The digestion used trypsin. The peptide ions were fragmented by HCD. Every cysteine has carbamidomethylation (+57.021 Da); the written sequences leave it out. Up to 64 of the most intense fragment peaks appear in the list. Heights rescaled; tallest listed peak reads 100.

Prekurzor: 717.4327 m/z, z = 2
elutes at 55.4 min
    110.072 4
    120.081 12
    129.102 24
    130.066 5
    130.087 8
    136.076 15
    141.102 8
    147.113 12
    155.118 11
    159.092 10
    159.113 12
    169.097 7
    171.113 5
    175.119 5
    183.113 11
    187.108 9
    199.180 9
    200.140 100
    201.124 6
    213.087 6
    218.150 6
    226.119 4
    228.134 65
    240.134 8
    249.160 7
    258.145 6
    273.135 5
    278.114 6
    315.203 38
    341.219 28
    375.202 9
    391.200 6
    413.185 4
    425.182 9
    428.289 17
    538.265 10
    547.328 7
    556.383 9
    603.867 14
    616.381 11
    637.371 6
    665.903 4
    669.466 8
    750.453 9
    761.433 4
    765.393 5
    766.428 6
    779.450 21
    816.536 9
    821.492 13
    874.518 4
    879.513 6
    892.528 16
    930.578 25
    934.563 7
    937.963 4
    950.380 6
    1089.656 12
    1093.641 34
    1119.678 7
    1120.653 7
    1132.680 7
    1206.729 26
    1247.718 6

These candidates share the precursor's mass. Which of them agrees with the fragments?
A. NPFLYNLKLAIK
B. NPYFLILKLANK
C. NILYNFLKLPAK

Chosen: C (NILYNFLKLPAK).

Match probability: 0.99
Marked peaks:
* 120.081 = imm F
* 129.102 = y1-18
* 130.087 = y1-17
* 136.076 = imm Y
* 141.102 = internal PA-28
* 147.113 = y1
* 169.097 = internal PA
* 200.140 = a2
* 201.124 = y2-17
* 218.150 = y2
* 228.134 = b2
* 278.114 = internal YN
* 315.203 = y3
* 341.219 = b3
* 375.202 = internal NFL
* 391.200 = internal LYN
* 425.182 = internal YNF
* 428.289 = y4
* 538.265 = internal LYNF
* 547.328 = y9^2
* 556.383 = y5
* 603.867 = y10^2
* 669.466 = y6
* 765.393 = b6
* 816.536 = y7
* 930.578 = y8
* 1093.641 = y9
* 1206.729 = y10